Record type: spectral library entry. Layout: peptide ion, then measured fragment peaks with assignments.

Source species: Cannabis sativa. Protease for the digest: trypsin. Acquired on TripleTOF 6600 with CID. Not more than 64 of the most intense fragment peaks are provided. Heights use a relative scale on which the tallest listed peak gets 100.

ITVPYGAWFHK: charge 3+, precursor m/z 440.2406
```text
	[101.069,4]
	[105.035,4]
	[110.070,11] Imm-H
	[116.067,3]
	[120.080,7] Imm-F
	[121.080,3]
	[127.083,3]
	[129.102,4] y1-H2O
	[130.066,3]
	[136.075,6] Imm-Y
	[142.123,6]
	[147.113,10] y1
	[156.076,4]
	[159.089,4]
	[169.129,3]
	[173.127,21]
	[175.116,4]
	[179.078,3]
	[183.122,3]
	[187.143,14] a2
	[197.128,10] b2-H2O
	[201.121,7]
	[215.139,13] b2
	[233.132,6]
	[251.171,3]
	[261.128,4]
	[266.167,8]
	[274.195,5]
	[284.170,10] y2
	[285.133,4] int. FH
	[294.177,3]
	[296.204,5]
	[318.141,4]
	[359.209,5]
	[367.809,3]
	[387.274,4]
	[394.147,3]
	[398.918,13]
	[398.934,9]
	[431.251,4]
	[494.247,4]
	[503.252,100] y8++
	[503.745,4]
	[503.762,11]
	[552.790,23] y9++
	[573.327,4]
	[575.289,3]
	[603.304,3] y10++
	[613.331,4] b6-H2O
	[617.286,3]
	[617.326,6] y4
	[688.331,3]
	[722.333,5] int. PYGAWF
	[727.354,3]
	[745.380,39] y6
	[762.356,3]
	[831.393,3]
	[859.366,5]
	[860.423,3]
	[877.403,4]
	[908.440,20] y7
	[908.491,8]
	[1005.451,5]
	[1005.500,34] y8
```
Chance of being right: 0.99

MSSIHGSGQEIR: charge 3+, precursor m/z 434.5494
```text
	[104.053,36] Imm-M
	[110.071,12] Imm-H
	[146.064,4]
	[175.120,2] y1
	[191.085,8] a2
	[219.079,5] b2
	[288.203,10] y2
	[338.184,2] int. SIH
	[397.222,2]
	[417.244,4] y3
	[418.546,2]
	[425.212,5] int. SSIH
	[428.545,1] precursor-H2O+++
	[428.880,2]
	[442.222,28] y8++
	[482.237,1]
	[498.765,3] y9++
	[542.282,21] y10++
	[558.804,1]
	[567.786,4]
	[576.793,5] y11-H2O++
	[585.797,100] y11++
	[590.788,2]
	[596.242,1]
	[602.325,5] y5
	[689.356,8] y6
	[690.342,1]
	[729.348,1] y7-NH3
	[746.378,40] y7
	[883.433,15] y8
	[884.399,1]
```
Chance of being right: 0.99

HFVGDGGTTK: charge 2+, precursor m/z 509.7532
```text
	[103.059,9]
	[110.072,61] Imm-H
	[129.100,13] y1-H2O
	[130.087,9] y1-NH3
	[147.076,9]
	[147.113,22] y1
	[159.112,9]
	[210.099,9]
	[219.152,9]
	[239.146,9]
	[247.137,13]
	[248.160,22] y2
	[257.139,83] a2
	[257.158,13]
	[268.111,9]
	[285.137,48] b2
	[286.136,13]
	[292.845,9]
	[329.121,9]
	[336.782,9]
	[356.845,9]
	[366.188,18] b3-H2O
	[371.229,9]
	[376.828,9]
	[384.198,9] b3
	[391.153,9]
	[393.244,9]
	[395.204,9]
	[398.201,9]
	[403.197,9]
	[404.857,9]
	[407.710,9]
	[414.812,9]
	[424.074,9]
	[430.181,9]
	[437.725,9]
	[437.769,18]
	[444.301,9]
	[445.231,9]
	[450.827,13]
	[463.248,31] y5
	[464.731,9]
	[470.217,9]
	[477.635,9]
	[488.277,26]
	[492.251,9]
	[494.250,9]
	[501.246,13] precursor-NH3++
	[503.282,13]
	[539.310,9]
	[556.246,18] b5
	[635.257,13]
	[635.290,44] y7
	[635.323,13]
	[734.336,39]
	[734.367,100] y8
	[735.356,35]
	[771.340,13] b8
	[832.421,13]
	[845.405,13]
	[881.421,53] y9
	[881.471,39]
	[882.442,18]
	[919.485,13]
```
Chance of being right: 0.99

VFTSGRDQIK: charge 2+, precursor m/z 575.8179
```text
	[112.052,5]
	[112.087,8] Imm-R-NH3
	[120.079,30] Imm-F
	[127.087,8]
	[129.102,15] y1-H2O
	[130.047,5]
	[130.085,8] y1-NH3
	[141.068,5]
	[141.958,5]
	[143.118,5]
	[147.113,30] y1
	[152.054,8]
	[169.102,8]
	[173.096,5]
	[198.131,5]
	[201.105,5]
	[219.150,43] a2
	[247.149,23]
	[258.143,5]
	[296.143,5]
	[304.155,5]
	[339.132,5]
	[346.130,5]
	[348.198,5] b3
	[370.255,8]
	[371.245,5]
	[378.150,5]
	[379.208,5]
	[379.788,5]
	[388.108,5]
	[388.210,5]
	[399.859,5]
	[402.202,8]
	[420.221,5]
	[427.772,5]
	[427.785,15]
	[428.175,5]
	[447.750,10]
	[452.744,18] y8++
	[508.251,10]
	[521.771,33]
	[526.278,18] y9++
	[526.292,8]
	[559.263,13]
	[566.807,18] precursor-H2O++
	[675.343,8]
	[707.336,10]
	[758.389,13]
	[763.382,25] b7
	[776.370,8]
	[803.426,23] y7
	[822.378,15]
	[887.465,10] y8-NH3
	[887.488,8]
	[891.446,8] b8
	[892.419,8]
	[893.417,13]
	[904.487,100] y8
	[904.532,23]
	[976.518,15] a9
	[1004.484,10]
	[1004.504,15] b9
	[1004.532,18]
	[1051.555,18] y9
```
Chance of being right: 0.98

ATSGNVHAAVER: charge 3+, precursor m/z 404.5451
```text
	[100.075,9]
	[102.060,1]
	[110.059,1]
	[110.071,5] Imm-H
	[112.085,1]
	[127.086,6]
	[129.101,2]
	[130.155,1]
	[145.058,1]
	[145.096,18] a2
	[155.087,1]
	[157.138,1]
	[158.093,1] y1-NH3
	[161.127,6]
	[173.092,15] b2
	[175.120,6] y1
	[201.089,1]
	[237.140,1]
	[248.159,1]
	[259.103,3] int. SGN
	[273.797,1]
	[274.813,1]
	[275.190,1]
	[304.164,2] y2
	[317.789,1]
	[318.790,4]
	[322.840,1]
	[330.177,2]
	[341.684,5] y6++
	[344.206,4]
	[351.223,1]
	[358.175,2]
	[361.252,2]
	[363.788,18]
	[368.865,3]
	[369.188,2]
	[386.265,2]
	[386.863,1]
	[392.540,8]
	[398.537,5] precursor-H2O+++
	[398.884,2]
	[431.223,1]
	[448.247,2] y8++
	[467.238,1]
	[474.261,8] y4
	[476.753,11] y9++
	[495.224,1]
	[495.241,2]
	[511.246,1]
	[511.762,3] y10-NH3++
	[512.256,1] b6-H2O
	[520.266,100] y10++
	[545.299,13] y5
	[546.287,2]
	[546.312,1]
	[552.784,2]
	[566.289,1]
	[570.791,14] y11++
	[575.781,4]
	[637.297,2]
	[651.213,2]
	[682.360,18] y6
	[781.420,2] y7
	[865.401,2]
```
Chance of being right: 0.99